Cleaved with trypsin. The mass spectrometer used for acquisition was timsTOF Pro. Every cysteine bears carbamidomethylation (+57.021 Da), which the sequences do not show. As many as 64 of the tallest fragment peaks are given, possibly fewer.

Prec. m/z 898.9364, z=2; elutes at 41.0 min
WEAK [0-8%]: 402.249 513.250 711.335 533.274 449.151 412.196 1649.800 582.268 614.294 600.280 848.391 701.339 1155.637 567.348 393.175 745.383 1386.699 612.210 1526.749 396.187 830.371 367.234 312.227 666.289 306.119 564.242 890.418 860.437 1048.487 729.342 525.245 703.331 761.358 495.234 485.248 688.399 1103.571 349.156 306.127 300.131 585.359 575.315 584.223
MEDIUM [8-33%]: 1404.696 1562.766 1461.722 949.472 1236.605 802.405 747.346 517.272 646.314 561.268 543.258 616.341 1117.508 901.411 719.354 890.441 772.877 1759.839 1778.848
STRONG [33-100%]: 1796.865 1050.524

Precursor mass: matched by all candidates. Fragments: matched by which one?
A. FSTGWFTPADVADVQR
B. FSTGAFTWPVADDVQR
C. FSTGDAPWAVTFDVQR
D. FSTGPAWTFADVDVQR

Chosen: D (FSTGPAWTFADVDVQR).

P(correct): 99%
Explained peaks: 393.175: b4+, 402.249: y3+, 412.196: internal-GPAW, 517.272: y4+, 533.274: a6+, 543.258: b6-H2O+, 561.268: b6+, 616.341: y5+, 719.354: a7+, 729.342: b7-H2O+, 747.346: b7+, 772.877: y14-H2O++, 802.405: y7+, 848.391: b8+, 890.418: parent-NH3++, 949.472: y8+, 1048.487: b10-H2O+, 1050.524: y9+, 1236.605: y10+, 1386.699: y12-H2O+, 1404.696: y12+, 1461.722: y13+, 1562.766: y14+, 1649.800: y15+, 1796.865: parent+